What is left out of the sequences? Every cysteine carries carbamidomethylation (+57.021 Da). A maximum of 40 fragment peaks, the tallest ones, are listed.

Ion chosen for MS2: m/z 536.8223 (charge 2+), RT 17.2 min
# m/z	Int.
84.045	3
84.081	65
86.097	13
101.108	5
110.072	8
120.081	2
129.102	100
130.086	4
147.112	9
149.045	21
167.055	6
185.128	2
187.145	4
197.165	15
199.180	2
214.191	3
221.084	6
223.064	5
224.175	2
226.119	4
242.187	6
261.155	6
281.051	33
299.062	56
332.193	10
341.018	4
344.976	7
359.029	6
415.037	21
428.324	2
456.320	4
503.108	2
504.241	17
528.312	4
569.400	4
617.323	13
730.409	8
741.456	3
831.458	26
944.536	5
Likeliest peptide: KITLIGDANK
ID confidence: 99%
Mods: none | Chemical formula: C47H85N13O15 | Error: +1.2 ppm | Cleavages seen: 8 of 9 | Protein's organism: Helicobacter pylori | Residues the ladder does not order: G6-D7
What each peak is:
147.112	y1
261.155	y2
332.193	y3
504.241	y5
617.323	y6
730.409	y7
831.458	y8
944.536	y9
242.187	b2
456.320	b4
569.400	b5
741.456	b7
129.102	y1-H2O
130.086	y1-NH3
224.175	b2-H2O
101.108	a1
214.191	a2
428.324	a4
528.312	prec-NH3++
84.081	immonium K-NH3
86.097	immonium L/I

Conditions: Proteins were subjected to digestion with trypsin.